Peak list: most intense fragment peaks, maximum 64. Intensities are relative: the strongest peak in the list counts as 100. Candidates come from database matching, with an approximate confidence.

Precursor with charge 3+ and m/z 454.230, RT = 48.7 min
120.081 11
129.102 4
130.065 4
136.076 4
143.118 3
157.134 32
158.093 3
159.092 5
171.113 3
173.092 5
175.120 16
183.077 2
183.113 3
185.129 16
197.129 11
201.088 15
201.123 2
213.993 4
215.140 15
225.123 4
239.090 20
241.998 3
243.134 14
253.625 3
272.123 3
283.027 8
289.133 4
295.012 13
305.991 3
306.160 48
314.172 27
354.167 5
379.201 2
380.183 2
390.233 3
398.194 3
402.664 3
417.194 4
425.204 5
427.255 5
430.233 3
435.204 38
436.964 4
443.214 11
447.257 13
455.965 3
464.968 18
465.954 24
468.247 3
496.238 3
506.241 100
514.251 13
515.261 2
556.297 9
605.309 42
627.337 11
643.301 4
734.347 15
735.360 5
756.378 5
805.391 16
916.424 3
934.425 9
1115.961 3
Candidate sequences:
* ALELEAEVAEMR	high, 99%
Elemental formula: C57H97N15O21S
Monoisotopic mass: 1359.6704 Da
Protein match: Cerebellar degeneration-related protein 2 (CDR2, Q01850)
Organism: Homo sapiens
Measured neutral mass: 1359.668 Da
Order not fixed by the main ion series: A1-L2
Fragment ions:
- internal VA-CO, 143.118
- a_2, 157.134
- y_1-NH3, 158.093
- internal VA, 171.113
- internal EA-CO, 173.092
- y_1, 175.120
- internal EA-H2O, 183.077
- b_2, 185.129
- internal EA, 201.088
- internal LE-CO, 215.140
- internal LE-H2O, 225.123
- internal LE, 243.134
- y_4 2+, 253.625
- y_2-NH3, 289.133
- y_2, 306.160
- b_3, 314.172
- y_3-H2O, 417.194
- b_4, 427.255
- y_3, 435.204
- internal ELEA, 443.214
- y_4, 506.241
- y_9-H2O 2+, 515.261
- b_5, 556.297
- y_5, 605.309
- b_6, 627.337
- y_6, 734.347
- b_7, 756.378
- y_7, 805.391
- y_8-H2O, 916.424
- y_8, 934.425

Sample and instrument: The biological material was derived from Homo sapiens. The proteins had been digested by trypsin. Fragmented using HCD.